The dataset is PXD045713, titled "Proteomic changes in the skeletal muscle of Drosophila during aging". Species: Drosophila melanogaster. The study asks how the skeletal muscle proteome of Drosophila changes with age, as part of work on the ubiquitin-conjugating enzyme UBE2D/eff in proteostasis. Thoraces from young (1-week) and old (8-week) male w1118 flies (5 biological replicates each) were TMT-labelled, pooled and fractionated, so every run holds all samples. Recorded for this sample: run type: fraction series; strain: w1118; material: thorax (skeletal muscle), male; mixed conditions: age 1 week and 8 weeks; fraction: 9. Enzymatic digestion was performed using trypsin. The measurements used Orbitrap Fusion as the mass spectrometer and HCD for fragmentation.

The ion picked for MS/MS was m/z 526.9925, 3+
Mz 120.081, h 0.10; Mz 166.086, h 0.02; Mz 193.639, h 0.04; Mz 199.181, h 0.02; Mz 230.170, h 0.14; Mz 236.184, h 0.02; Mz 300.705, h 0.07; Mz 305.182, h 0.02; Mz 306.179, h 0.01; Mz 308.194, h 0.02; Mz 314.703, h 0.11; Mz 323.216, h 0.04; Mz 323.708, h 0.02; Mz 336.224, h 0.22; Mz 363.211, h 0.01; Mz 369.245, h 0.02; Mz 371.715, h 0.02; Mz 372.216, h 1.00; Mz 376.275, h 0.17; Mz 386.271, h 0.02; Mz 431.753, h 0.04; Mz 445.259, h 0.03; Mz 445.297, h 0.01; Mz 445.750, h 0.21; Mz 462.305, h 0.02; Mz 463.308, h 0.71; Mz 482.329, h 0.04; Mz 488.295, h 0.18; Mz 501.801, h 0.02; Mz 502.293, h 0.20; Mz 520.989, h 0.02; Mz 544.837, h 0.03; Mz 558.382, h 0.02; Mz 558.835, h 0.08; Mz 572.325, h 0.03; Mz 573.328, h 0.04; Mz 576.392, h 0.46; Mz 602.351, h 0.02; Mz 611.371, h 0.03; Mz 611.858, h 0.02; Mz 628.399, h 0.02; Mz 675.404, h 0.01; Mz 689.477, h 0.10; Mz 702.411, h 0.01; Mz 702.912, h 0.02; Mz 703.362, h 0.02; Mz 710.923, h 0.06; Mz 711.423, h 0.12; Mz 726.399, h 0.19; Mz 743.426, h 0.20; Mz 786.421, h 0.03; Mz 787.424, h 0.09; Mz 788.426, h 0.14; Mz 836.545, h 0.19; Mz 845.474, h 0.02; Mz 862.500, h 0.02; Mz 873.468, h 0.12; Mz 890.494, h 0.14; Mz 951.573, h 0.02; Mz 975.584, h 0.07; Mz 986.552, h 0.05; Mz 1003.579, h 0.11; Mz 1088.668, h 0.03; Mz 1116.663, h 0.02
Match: [TMT6plex]-RLEDFLLSK[TMT6plex]
How sure: 0.90
PTMs: a TMT 6/10/11-plex tag on the N-terminus and a TMT 6/10/11-plex tag on K9; Elemental formula: C67[13C]8H125N15[15N]2O19; Monoisotopic mass: 1577.9547 Da; Measured neutral mass: 1577.956 Da
Peak annotations:
Mz 120.081, h 0.10, label immonium F; Mz 166.086, h 0.02, label n/a; Mz 193.639, h 0.04, label b1^2+; Mz 199.181, h 0.02, label n/a; Mz 230.170, h 0.14, label cleaved tag; Mz 236.184, h 0.02, label n/a; Mz 300.705, h 0.07, label n/a; Mz 305.182, h 0.02, label n/a; Mz 306.179, h 0.01, label n/a; Mz 308.194, h 0.02, label n/a; Mz 314.703, h 0.11, label b3^2+; Mz 323.216, h 0.04, label n/a; Mz 323.708, h 0.02, label n/a; Mz 336.224, h 0.22, label n/a; Mz 363.211, h 0.01, label b4-H2O^2+; Mz 369.245, h 0.02, label n/a; Mz 371.715, h 0.02, label n/a; Mz 372.216, h 1.00, label b4^2+; Mz 376.275, h 0.17, label y1; Mz 386.271, h 0.02, label b1; Mz 431.753, h 0.04, label n/a; Mz 445.259, h 0.03, label n/a; Mz 445.297, h 0.01, label y2-H2O; Mz 445.750, h 0.21, label b5^2+; Mz 462.305, h 0.02, label n/a; Mz 463.308, h 0.71, label y2; Mz 482.329, h 0.04, label b2-NH3; Mz 488.295, h 0.18, label n/a; Mz 501.801, h 0.02, label n/a; Mz 502.293, h 0.20, label b6^2+; Mz 520.989, h 0.02, label parent-H2O^3+; Mz 544.837, h 0.03, label n/a; Mz 558.382, h 0.02, label y3-H2O; Mz 558.835, h 0.08, label b7^2+; Mz 572.325, h 0.03, label n/a; Mz 573.328, h 0.04, label n/a; Mz 576.392, h 0.46, label y3; Mz 602.351, h 0.02, label b8^2+; Mz 611.371, h 0.03, label b3-NH3; Mz 611.858, h 0.02, label n/a; Mz 628.399, h 0.02, label b3; Mz 675.404, h 0.01, label n/a; Mz 689.477, h 0.10, label y4; Mz 702.411, h 0.01, label n/a; Mz 702.912, h 0.02, label n/a; Mz 703.362, h 0.02, label n/a; Mz 710.923, h 0.06, label n/a; Mz 711.423, h 0.12, label n/a; Mz 726.399, h 0.19, label b4-NH3; Mz 743.426, h 0.20, label b4; Mz 786.421, h 0.03, label n/a; Mz 787.424, h 0.09, label n/a; Mz 788.426, h 0.14, label n/a; Mz 836.545, h 0.19, label y5; Mz 845.474, h 0.02, label n/a; Mz 862.500, h 0.02, label a5; Mz 873.468, h 0.12, label b5-NH3; Mz 890.494, h 0.14, label b5; Mz 951.573, h 0.02, label y6; Mz 975.584, h 0.07, label a6; Mz 986.552, h 0.05, label b6-NH3; Mz 1003.579, h 0.11, label b6; Mz 1088.668, h 0.03, label a7; Mz 1116.663, h 0.02, label b7